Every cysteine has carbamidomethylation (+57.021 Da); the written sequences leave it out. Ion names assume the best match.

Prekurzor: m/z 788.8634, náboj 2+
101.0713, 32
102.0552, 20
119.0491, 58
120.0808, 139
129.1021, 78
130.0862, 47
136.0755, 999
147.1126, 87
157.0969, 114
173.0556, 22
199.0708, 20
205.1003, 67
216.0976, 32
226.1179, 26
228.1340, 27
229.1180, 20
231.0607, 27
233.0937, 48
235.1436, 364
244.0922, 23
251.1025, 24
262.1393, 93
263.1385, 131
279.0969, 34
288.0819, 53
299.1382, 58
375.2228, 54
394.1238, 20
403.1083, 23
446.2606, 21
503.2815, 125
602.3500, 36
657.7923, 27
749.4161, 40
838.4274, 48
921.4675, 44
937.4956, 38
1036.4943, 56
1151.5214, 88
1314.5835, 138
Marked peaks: y1 +K 147.11, y2 +D 262.14, y3 +L 375.22, y4 +A 446.26, y5 +G 503.28, y6 +V 602.35, y7 +F 749.42, y9 +GD 921.47, y10 +D 1036.49, y11 +D 1151.52, y12 +Y 1314.58, y12²⁺ 657.79, b2 +VY 263.14, y1-H2O 129.10, y1-NH3 130.09, a2 235.14, internal-VG 157.10, internal-DG 173.06, internal-VGA 228.13, internal-LD 229.12, internal-DD 231.06, internal-YD-CO 251.10, internal-YD 279.10, internal-DDG 288.08, internal-YDD 394.12, internal-DDGD 403.11, imm F 120.08, imm Y 136.08
Call: VYYDDGDFVGALDK (0.99)
Theoretical neutral mass: 1575.7093 Da; Mass error: +1.9 ppm; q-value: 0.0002; Protein: Cullin-2 (bma-cul-2, A0A0K0IPN6); Species: Brugia malayi; Neutral mass: 1575.712 Da; Residues the ladder does not order: V1-Y2, G6-D7

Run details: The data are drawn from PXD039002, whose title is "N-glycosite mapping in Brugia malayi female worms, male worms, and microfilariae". The sample analysed here came from Brugia malayi. Experimental condition: material: microfilariae; time: microfilariae; treatment: PNGase F deglycosylation in 18O water; extract: total tryptic peptides (no enrichment). The digest was prepared with trypsin. These are HCD spectra acquired on Q Exactive.